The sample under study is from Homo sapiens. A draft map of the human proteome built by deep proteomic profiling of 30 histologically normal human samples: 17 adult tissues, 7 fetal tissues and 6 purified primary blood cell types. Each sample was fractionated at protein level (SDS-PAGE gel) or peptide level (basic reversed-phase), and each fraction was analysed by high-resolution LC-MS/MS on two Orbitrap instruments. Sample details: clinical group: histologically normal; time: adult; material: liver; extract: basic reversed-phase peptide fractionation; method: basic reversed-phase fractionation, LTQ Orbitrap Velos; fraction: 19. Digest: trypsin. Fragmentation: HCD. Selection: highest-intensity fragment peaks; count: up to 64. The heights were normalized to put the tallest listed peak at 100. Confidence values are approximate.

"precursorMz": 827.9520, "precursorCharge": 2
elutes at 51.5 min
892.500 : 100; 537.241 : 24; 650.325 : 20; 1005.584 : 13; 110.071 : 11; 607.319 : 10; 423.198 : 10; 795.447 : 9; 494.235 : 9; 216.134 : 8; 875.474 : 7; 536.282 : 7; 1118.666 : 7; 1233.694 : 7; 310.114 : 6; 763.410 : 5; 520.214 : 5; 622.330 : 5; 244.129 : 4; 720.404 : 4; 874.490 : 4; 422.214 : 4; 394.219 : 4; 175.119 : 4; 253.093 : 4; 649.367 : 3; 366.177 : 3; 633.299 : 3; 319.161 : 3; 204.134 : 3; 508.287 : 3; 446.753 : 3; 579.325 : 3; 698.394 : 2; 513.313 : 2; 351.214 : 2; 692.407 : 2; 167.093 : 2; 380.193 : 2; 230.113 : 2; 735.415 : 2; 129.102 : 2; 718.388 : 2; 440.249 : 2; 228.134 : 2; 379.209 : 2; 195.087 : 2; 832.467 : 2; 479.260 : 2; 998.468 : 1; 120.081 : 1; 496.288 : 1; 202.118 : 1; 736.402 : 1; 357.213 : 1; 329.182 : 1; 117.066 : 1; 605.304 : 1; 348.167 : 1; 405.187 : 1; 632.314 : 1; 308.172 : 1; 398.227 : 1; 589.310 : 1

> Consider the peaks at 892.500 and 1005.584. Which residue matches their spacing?
The gap equals 113.084 and corresponds to leucine or isoleucine (L/I), which has a residue mass of 113.084.

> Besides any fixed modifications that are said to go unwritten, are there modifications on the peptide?
Yes. Modification(s): carbamylation on the N-terminus.

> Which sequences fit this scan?
  (+43.01)-ALGHDLLPPGGAPAGLR (99%)

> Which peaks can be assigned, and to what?
y10 892.500; b5 537.241; b6 650.325; y11 1005.584; imm H 110.071; internal LGHD 423.198; y9 795.447; y10-NH3 875.474; b11(2+) 536.282; y12 1118.666; y13 1233.694; internal GHD 310.114; b7 763.410; a6 622.330; b4 422.214; a4 394.219; y1 175.119; internal HD 253.093; internal HDL 366.177; y10(2+) 446.753; y8 698.394; y5 513.313; internal GH-CO 167.093; internal PPGGA 380.193; a7 735.415; b2 228.134; internal GH 195.087; b9(2+) 479.260; y5-NH3 496.288; b6-H2O 632.314; internal LGH 308.172; y9(2+) 398.227

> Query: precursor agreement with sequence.
theoretical_mz=827.9548; error=-3.4 ppm.